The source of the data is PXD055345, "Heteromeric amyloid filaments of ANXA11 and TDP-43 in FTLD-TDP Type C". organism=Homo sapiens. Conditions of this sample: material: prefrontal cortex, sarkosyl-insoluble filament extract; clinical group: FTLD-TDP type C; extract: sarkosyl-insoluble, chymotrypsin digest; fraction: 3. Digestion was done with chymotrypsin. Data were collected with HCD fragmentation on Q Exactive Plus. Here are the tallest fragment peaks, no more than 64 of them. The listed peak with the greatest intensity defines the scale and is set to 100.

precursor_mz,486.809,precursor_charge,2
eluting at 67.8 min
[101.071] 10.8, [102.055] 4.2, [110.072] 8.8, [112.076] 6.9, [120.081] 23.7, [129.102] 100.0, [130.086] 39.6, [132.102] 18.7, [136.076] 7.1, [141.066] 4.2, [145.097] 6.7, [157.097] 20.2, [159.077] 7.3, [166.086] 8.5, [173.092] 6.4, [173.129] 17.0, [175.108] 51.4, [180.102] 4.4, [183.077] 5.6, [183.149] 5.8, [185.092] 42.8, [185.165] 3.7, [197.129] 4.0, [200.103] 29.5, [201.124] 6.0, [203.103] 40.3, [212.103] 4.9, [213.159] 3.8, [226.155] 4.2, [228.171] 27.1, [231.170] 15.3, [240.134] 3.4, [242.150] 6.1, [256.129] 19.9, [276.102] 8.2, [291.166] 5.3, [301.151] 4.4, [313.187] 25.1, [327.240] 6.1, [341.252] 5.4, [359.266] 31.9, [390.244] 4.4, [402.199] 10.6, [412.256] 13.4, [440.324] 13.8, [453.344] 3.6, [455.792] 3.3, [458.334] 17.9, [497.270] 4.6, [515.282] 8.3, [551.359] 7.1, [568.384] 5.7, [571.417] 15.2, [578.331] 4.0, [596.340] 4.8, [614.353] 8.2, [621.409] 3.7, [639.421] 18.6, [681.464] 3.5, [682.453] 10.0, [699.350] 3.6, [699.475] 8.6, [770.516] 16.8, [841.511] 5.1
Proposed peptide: TTAQIVKVL
Posterior probability: 0.99
Modified residues: none | Molecular formula: C44H81N11O13 | Monoisotopic mass: 971.6015 Da | Backbone bonds with an ion: 7 of 8 | Taxon: Homo sapiens
Assignments:
* 132.102 = y1
* 231.170 = y2
* 359.266 = y3
* 458.334 = y4
* 571.417 = y5
* 699.475 = y6
* 770.516 = y7
* 203.103 = b2
* 402.199 = b4
* 515.282 = b5
* 614.353 = b6
* 841.511 = b8
* 213.159 = y2-H2O
* 341.252 = y3-H2O
* 440.324 = y4-H2O
* 682.453 = y6-NH3
* 185.092 = b2-H2O
* 256.129 = b3-H2O
* 497.270 = b5-H2O
* 596.340 = b6-H2O
* 412.256 = b8-H2O++
* 175.108 = a2
* 145.097 = internal TA-CO
* 173.092 = internal TA
* 200.103 = internal AQ
* 228.171 = internal VK
* 242.150 = internal QI
* 301.151 = internal TAQ
* 313.187 = internal AQI
* 327.240 = internal VKV
* 101.071 = immonium Q